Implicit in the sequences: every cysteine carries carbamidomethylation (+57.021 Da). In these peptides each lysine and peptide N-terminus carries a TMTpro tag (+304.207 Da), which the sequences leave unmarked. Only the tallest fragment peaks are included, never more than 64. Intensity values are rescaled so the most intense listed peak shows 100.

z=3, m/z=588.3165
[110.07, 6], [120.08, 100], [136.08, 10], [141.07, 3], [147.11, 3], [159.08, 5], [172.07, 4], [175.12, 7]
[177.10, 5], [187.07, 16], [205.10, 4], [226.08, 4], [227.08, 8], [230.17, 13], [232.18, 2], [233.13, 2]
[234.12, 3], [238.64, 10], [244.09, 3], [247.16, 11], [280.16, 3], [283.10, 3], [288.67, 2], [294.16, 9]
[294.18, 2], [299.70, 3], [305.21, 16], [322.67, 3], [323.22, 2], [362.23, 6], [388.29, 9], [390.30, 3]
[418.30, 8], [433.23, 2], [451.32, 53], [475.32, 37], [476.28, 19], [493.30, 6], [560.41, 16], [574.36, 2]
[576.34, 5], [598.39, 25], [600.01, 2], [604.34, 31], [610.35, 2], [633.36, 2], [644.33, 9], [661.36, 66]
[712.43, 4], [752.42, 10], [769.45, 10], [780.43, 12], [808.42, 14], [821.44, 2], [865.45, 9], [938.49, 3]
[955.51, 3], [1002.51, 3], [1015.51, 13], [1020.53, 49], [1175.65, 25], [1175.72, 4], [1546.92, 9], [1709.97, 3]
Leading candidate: GNQGFGEGNFK [0.99]
Calculated mass: 1761.9295 Da; Share of listed intensity explained: 60%; Bonds covered: 10 of 10; Observed mass: 1761.928 Da; Order not fixed by the main ion series: none
Assigned peaks: 120.08 is F immonium; 661.36 is b4; 451.32 is y1; 604.34 is b3; 598.39 is y2; 476.28 is b2; 305.21 is tag ion; 187.07 is internal-GE; 808.42 is b5; 780.43 is a5; 769.45 is y4; 752.42 is y4-NH3; 644.33 is y9++; 865.45 is b6; 362.23 is b1; 576.34 is a3; 159.08 is internal-GE-CO; 177.10 is internal-GF-CO; 712.43 is y3; 172.07 is internal-GN; 226.08 is internal-GEG-H2O; 205.10 is internal-GF; 244.09 is internal-GEG; 299.70 is y2++; 955.51 is y6; 938.49 is y6-NH3; 633.36 is a4

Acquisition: The proteins were cleaved with trypsin. Recorded on Orbitrap Exploris 480. These are deconvoluted peaks, so an ion of higher charge, the precursor included, can appear at its 1+ m/z.